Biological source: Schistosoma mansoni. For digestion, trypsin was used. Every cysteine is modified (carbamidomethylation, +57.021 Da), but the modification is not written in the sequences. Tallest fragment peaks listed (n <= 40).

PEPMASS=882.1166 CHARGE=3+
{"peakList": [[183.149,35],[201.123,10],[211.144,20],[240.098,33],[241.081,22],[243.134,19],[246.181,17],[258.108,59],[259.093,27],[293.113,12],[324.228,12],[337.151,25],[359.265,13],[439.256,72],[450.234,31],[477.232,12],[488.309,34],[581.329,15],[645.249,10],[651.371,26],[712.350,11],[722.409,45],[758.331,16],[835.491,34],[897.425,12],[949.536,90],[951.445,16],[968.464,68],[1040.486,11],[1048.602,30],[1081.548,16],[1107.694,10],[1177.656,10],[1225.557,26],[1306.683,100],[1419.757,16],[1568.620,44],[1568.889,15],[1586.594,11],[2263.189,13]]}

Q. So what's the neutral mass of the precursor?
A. It comes to 2643.328 Da, via (m/z − 1.00728) × 3.

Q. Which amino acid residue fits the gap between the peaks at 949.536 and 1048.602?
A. Observed 99.066, residue mass 99.068, matched to valine (V).

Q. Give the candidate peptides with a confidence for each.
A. EQPLLDASDANAIEEVNLAYEIVK (confidence 0.99)

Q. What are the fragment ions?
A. 246.18 = y2; 359.27 = y3; 488.31 = y4; 651.37 = y5; 722.41 = y6; 835.49 = y7; 949.54 = y8; 1048.60 = y9; 1177.66 = y10; 1306.68 = y11; 1419.76 = y12; 258.11 = b2; 581.33 = b5; 1040.49 = b10; 1225.56 = b12; 240.10 = b2-H2O; 241.08 = b2-NH3; 337.15 = b3-H2O; 450.23 = b4-H2O; 951.45 = b9-H2O; 183.15 = PL-CO internal; 211.14 = PL internal; 243.13 = IE internal; 259.09 = EE internal; 293.11 = YE internal; 324.23 = PLL internal; 439.26 = PLLD internal; 477.23 = LAYE internal